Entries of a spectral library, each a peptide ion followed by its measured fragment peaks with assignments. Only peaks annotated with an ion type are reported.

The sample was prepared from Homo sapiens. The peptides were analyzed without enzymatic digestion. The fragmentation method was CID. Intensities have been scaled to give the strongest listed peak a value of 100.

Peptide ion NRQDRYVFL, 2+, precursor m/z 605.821
279.17: 9 y2; 335.67: 6 b5++; 408.69: 8 b6-NH3++; 417.20: 5 b6++; 458.22: 5 b7-NH3++
466.74: 12 b7++; 514.24: 28 b4; 531.76: 6 b8-NH3++; 540.27: 11 b8++; 596.81: 31 precursor-H2O++
597.31: 100 precursor-NH3++; 697.40: 28 y5; 816.38: 8 b6-NH3; 915.44: 18 b7-NH3; 940.47: 7 y7
Confidence: 99%